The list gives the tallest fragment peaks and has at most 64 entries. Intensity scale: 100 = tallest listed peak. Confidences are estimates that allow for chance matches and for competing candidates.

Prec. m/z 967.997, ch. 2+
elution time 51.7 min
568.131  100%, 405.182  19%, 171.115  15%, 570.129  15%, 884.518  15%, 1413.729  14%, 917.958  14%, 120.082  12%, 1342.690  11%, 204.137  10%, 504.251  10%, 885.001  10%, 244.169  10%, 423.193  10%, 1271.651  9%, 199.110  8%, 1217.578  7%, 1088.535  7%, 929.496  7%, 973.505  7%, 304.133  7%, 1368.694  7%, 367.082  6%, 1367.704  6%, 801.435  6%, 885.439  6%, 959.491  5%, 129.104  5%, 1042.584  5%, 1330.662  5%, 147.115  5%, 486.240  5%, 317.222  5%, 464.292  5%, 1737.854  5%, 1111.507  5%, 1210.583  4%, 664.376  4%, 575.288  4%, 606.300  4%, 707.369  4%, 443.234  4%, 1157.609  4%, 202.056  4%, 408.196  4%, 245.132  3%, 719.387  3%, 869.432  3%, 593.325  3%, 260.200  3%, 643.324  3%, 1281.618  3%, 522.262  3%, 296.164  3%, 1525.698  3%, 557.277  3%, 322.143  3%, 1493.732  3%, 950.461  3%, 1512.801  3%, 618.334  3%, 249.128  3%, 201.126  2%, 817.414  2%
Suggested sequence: SSFTVAANDLGAHAEFLGK
Confidence: 99%
Not ruled out: none
Mods: none
Explained intensity: 35%
Backbone bonds with an ion: 14 of 18
Source protein: Ornithine carbamoyltransferase (argF, A0AB35FXC5)
Position in protein: 62-80
Organism: Leuconostoc gelidum
Identified fragments: 120.082 = imm. F; 129.104 = y1-H2O; 147.115 = y1; 204.137 = y2; 304.133 = b3-H2O; 317.222 = y3; 322.143 = b3; 405.182 = b4-H2O; 423.193 = b4; 464.292 = y4; 504.251 = b5-H2O; 522.262 = b5; 575.288 = b6-H2O; 664.376 = y6; 707.369 = y14++; 801.435 = y7; 929.496 = y9; 959.491 = p-NH3++; 1042.584 = y10; 1157.609 = y11; 1271.651 = y12; 1342.690 = y13; 1413.729 = y14; 1512.801 = y15

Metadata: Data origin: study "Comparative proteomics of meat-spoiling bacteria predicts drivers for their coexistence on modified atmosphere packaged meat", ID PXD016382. Enzyme used for proteolysis: trypsin. Acquired on Q Exactive HF-X with HCD.